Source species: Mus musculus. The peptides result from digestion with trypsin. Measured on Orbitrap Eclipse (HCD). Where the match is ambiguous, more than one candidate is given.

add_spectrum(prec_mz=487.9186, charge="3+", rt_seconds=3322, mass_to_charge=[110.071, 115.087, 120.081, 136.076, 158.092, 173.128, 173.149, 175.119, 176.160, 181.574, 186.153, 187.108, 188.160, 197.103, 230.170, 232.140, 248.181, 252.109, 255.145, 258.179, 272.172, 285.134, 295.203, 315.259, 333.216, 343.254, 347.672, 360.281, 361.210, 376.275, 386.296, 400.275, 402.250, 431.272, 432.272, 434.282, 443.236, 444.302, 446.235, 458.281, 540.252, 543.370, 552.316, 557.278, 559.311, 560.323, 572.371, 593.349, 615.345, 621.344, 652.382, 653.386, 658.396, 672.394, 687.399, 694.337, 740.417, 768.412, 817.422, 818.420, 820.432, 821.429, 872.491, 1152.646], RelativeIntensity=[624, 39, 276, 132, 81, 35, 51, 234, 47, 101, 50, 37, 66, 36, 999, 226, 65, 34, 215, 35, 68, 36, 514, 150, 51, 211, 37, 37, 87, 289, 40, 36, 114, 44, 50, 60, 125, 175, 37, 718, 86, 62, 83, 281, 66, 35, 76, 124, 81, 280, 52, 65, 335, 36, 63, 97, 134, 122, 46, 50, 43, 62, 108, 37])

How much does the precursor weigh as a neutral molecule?
1460.734 Da [(m/z − 1.00728) × 3].

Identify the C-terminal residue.
Residue: arginine (R).

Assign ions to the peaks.
* 110.071 = imm(H)
* 120.081 = imm(F)
* 136.076 = imm(Y)
* 158.092 = y1-NH3
* 175.119 = y1
* 230.170 = intact tag
* 252.109 = int. HN
* 255.145 = y2-NH3
* 272.172 = y2
* 285.134 = int. FH
* 315.259 = a1
* 343.254 = b1
* 347.672 = y6²⁺
* 443.236 = y4
* 458.281 = b2
* 540.252 = y5-NH3
* 557.278 = y5
* 593.349 = a3
* 621.344 = b3
* 694.337 = y6
* 740.417 = a4
* 768.412 = b4

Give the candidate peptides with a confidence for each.
(+229.16)-LDYFHNGNPR (0.99)